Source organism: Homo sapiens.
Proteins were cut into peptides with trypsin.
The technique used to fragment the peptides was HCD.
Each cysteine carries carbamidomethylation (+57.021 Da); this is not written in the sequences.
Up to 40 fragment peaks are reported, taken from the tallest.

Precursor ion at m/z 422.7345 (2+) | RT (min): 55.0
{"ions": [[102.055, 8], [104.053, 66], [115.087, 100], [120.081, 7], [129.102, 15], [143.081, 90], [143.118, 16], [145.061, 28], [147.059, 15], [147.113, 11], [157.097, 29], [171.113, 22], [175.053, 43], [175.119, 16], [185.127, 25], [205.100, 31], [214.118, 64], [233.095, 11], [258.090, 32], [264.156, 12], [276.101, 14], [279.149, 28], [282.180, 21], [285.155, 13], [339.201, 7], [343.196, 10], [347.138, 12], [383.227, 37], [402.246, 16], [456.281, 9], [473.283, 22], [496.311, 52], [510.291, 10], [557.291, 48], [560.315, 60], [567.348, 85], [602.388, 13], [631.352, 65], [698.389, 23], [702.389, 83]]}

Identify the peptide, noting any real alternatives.
(carb)-VAASALNR - 99%

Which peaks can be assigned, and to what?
[(175.119, "y1 +R"), (402.246, "y3 +LN"), (473.283, "y4 +A"), (560.315, "y5 +S"), (631.352, "y6 +A"), (702.389, "y7 +A"), (143.081, "b1 +(carb)-V"), (214.118, "b2 +A"), (285.155, "b3 +A"), (115.087, "a1"), (185.127, "internal AL"), (343.196, "internal ASAL")]

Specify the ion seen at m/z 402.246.
m/z 402.246 corresponds to y3, i.e. the last 3 residues (LNR), charge 1+.